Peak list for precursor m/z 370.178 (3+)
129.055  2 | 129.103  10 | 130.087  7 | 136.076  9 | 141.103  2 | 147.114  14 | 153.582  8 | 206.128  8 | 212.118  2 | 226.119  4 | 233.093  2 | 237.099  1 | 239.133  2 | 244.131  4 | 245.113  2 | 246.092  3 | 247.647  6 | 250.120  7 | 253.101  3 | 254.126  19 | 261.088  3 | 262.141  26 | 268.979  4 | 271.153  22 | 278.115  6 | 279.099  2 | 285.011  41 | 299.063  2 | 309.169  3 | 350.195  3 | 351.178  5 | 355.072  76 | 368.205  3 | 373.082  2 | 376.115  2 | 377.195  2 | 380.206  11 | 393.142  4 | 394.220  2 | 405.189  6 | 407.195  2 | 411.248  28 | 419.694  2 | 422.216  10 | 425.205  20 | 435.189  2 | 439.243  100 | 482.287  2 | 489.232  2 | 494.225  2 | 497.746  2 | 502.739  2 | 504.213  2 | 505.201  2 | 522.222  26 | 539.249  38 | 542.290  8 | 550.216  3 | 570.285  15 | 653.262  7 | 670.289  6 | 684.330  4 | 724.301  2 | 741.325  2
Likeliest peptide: NRPAMNYDK
Chance of being right: 99%
Next best: none close
Order taken from the database: none
Fragment ions:
- 129.103: y1-H2O
- 130.087: y1-NH3
- 136.076: imm Y
- 147.114: y1
- 244.131: y2-H2O
- 245.113: y2-NH3
- 246.092: MN internal
- 250.120: NY-CO internal
- 254.126: b2-NH3
- 262.141: y2
- 271.153: b2
- 278.115: NY internal
- 279.099: YD internal
- 350.195: b3-H2O
- 351.178: b3-NH3
- 368.205: b3
- 393.142: NYD internal
- 407.195: y3-H2O
- 411.248: a4
- 419.694: y7 2+
- 422.216: b4-NH3
- 425.205: y3
- 439.243: b4
- 489.232: y8-NH3 2+
- 497.746: y8 2+
- 522.222: y4-NH3
- 539.249: y4
- 542.290: a5
- 570.285: b5
- 653.262: y5-NH3
- 670.289: y5
- 684.330: b6
- 724.301: y6-NH3
- 741.325: y6

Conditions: The sample was taken from Homo sapiens. Proteolytic enzyme: trypsin. Peptides were fragmented with HCD.